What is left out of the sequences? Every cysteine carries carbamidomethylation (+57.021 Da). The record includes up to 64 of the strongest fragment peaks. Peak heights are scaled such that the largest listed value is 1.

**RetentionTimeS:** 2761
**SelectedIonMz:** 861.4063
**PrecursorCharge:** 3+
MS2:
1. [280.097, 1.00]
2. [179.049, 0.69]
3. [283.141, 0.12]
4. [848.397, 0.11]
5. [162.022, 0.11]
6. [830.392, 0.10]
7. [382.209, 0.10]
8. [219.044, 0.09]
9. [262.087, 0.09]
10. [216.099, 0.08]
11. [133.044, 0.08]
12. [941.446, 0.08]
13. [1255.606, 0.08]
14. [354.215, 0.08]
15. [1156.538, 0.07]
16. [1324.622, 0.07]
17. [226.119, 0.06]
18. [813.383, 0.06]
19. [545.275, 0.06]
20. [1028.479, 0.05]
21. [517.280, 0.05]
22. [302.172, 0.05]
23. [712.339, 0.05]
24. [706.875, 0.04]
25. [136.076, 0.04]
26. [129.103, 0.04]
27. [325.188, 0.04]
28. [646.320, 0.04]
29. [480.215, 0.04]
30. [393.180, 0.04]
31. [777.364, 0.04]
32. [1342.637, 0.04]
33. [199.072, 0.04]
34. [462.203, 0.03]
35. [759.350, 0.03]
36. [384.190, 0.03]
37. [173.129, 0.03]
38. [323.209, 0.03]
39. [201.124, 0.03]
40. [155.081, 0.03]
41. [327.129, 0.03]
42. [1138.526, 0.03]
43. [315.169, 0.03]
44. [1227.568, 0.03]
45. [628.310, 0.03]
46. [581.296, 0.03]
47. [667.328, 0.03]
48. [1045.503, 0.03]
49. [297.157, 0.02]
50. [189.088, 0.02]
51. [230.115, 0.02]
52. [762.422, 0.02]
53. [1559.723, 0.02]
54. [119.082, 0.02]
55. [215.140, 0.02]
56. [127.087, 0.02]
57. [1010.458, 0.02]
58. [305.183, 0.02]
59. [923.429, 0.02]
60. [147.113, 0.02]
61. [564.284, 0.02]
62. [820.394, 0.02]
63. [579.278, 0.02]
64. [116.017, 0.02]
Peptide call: GPQVYTMAPPKEEMTQSQVSITC, probability 0.99
Elemental formula: C109H176N28O38S3
Calculated mass: 2581.1862 Da
Error: +4.2 ppm
Share of listed intensity explained: 75%
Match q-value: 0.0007
Precursor neutral mass: 2581.197 Da
Specificity: one end was not made by the enzyme
Order taken from the database: G1-P2, P9-M14, T15-Q18
Fragment ions:
- a2, 127.09
- Imm-C(cam), 133.04
- Imm-Y, 136.08
- b2, 155.08
- SI-CO internal, 173.13
- y1, 179.05
- SI internal, 201.12
- IT internal, 215.14
- QS internal, 216.10
- PQ internal, 226.12
- TQ internal, 230.12
- y2-H2O, 262.09
- y2, 280.10
- b3, 283.14
- SQV-H2O internal, 297.16
- SIT internal, 302.17
- SQV internal, 315.17
- PPK internal, 323.21
- PQV internal, 325.19
- a4, 354.22
- b4, 382.21
- y3, 393.18
- y4-H2O, 462.20
- y4, 480.22
- a5, 517.28
- b5, 545.28
- y5, 579.28
- PPKEE internal, 581.30
- b6-H2O, 628.31
- b6, 646.32
- PPKEEM internal, 712.34
- b7-H2O, 759.35
- b7, 777.36
- b8-H2O, 830.39
- b8, 848.40
- y18-H2O++, 1010.46
- b14, 1559.72

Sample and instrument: The sample derives from Homo sapiens. Protein cleavage by trypsin. Acquisition details: instrument Q Exactive, fragmentation HCD.